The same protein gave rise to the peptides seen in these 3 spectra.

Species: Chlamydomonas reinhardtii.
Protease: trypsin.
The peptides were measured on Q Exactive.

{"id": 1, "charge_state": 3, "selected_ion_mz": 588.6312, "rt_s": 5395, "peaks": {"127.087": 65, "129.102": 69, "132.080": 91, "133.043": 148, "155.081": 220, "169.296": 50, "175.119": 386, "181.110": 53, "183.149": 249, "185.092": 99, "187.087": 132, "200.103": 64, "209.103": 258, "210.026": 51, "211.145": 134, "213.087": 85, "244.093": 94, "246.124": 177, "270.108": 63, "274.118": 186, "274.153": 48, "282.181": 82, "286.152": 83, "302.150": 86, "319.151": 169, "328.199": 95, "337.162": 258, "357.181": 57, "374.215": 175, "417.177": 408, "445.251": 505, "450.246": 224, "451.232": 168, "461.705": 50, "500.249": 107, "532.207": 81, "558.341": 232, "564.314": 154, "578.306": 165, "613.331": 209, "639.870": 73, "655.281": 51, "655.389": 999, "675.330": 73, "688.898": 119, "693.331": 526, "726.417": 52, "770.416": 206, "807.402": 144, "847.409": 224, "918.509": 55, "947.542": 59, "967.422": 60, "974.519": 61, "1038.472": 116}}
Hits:
1. HAQLQDPGFDPLAAQR	99%
Annotation: 127.087 -> int PG-CO, 155.081 -> int PG, 175.119 -> y1+, 181.110 -> a2+, 183.149 -> int PL-CO, 185.092 -> int DP-CO, 200.103 -> int AQ, 209.103 -> b2+, 211.145 -> int PL, 213.087 -> int DP, 244.093 -> int QD, 270.108 -> int DPG, 282.181 -> int PLA, 286.152 -> y2-NH3+, 302.150 -> int PGF, 319.151 -> b3-H2O+, 328.199 -> y6++, 337.162 -> b3+, 374.215 -> y3+, 417.177 -> int DPGF, 445.251 -> y4+, 450.246 -> b4+, 558.341 -> y5+, 578.306 -> b5+, 655.389 -> y6+, 693.331 -> b6+, 770.416 -> y7+, 847.409 -> b8+

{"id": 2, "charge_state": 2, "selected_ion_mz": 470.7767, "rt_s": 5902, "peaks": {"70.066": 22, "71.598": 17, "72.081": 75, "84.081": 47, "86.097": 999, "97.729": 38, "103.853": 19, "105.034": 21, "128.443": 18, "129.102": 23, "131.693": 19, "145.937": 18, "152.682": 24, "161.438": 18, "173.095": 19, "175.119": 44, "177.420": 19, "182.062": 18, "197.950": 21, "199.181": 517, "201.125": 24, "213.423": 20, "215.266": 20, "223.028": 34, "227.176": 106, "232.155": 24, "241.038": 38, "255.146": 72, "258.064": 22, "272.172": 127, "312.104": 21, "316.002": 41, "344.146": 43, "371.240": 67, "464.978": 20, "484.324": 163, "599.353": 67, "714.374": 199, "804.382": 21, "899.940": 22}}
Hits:
1. LLDDLVPR	99%
Annotation: 70.066 -> immonium P, 72.081 -> immonium V, 86.097 -> immonium L/I, 175.119 -> y1+, 199.181 -> a2+, 227.176 -> b2+, 255.146 -> y2-NH3+, 272.172 -> y2+, 344.146 -> int LDD, 371.240 -> y3+, 484.324 -> y4+, 599.353 -> y5+, 714.374 -> y6+

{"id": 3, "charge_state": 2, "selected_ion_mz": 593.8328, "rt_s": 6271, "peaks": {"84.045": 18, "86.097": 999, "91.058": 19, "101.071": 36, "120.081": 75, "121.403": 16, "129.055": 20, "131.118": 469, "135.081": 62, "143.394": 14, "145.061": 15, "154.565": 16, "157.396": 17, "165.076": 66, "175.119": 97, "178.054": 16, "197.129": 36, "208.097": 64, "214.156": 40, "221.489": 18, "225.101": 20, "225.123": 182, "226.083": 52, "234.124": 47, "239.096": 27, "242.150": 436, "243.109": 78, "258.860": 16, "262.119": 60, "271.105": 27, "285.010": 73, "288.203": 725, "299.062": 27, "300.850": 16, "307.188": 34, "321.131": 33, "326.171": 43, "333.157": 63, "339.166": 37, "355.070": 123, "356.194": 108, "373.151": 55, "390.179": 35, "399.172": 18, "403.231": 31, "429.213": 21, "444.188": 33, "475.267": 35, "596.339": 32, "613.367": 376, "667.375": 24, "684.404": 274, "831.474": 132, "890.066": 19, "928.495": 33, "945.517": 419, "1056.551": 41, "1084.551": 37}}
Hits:
1. LQNFAPLDLR	99%
Annotation: 84.045 -> immonium Q-NH3, 86.097 -> immonium L/I, 101.071 -> immonium Q, 120.081 -> immonium F, 175.119 -> y1+, 214.156 -> a2+, 225.123 -> b2-NH3+, 234.124 -> int NF-CO, 242.150 -> b2+, 243.109 -> int QN, 262.119 -> int NF, 288.203 -> y2+, 307.188 -> y5++, 326.171 -> int PLD, 333.157 -> int NFA, 339.166 -> b3-NH3+, 356.194 -> b3+, 390.179 -> int QNF, 403.231 -> y3+, 596.339 -> y5-NH3+, 613.367 -> y5+, 667.375 -> y6-NH3+, 684.404 -> y6+, 831.474 -> y7+, 928.495 -> y8-NH3+, 945.517 -> y8+, 1056.551 -> y9-NH3+

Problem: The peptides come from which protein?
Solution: Uncharacterized protein (CHLRE_17g743597v5, A0A2K3CRX4).

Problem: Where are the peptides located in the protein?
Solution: HAQLQDPGFDPLAAQR (71-86), LLDDLVPR (87-94), LQNFAPLDLR (207-216).

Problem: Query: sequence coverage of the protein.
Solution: 8% (34 of 416 residues).